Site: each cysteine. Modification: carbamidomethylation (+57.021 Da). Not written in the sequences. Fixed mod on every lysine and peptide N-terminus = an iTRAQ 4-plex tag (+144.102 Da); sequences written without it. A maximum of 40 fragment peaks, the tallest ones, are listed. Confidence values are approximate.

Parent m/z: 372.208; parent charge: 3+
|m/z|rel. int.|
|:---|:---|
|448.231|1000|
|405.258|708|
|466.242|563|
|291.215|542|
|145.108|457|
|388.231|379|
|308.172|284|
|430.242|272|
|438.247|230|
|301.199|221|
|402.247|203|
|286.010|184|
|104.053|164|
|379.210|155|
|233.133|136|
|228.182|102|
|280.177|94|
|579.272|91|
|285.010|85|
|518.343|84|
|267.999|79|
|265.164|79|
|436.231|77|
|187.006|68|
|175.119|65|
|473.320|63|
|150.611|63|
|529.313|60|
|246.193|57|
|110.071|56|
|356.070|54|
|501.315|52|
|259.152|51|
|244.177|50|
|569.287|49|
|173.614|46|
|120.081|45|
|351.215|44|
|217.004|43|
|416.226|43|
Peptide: YASMINK 0.99
Mods: only the fixed ones
Formula: C44[13C]6H83N11[15N]2O13S
Explained intensity: 68%
Bond coverage: 6 of 6
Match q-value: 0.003
Neutral mass: 1113.602 Da
Assigned peaks: imm(M) (104.053); whole tag (145.108); a1 (280.177); y1 (291.215); b1 (308.172); a2 (351.215); b2 (379.210); y2-NH3 (388.231); y2 (405.258); a3 (438.247); b3-H2O (448.231); b3 (466.242); y3-NH3 (501.315); y3 (518.343); b4-H2O (579.272)

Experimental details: Species sampled: Mus musculus. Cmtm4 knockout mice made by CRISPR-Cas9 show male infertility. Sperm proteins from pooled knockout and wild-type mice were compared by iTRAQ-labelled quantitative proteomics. Protease: trypsin. Instrument used: Q Exactive.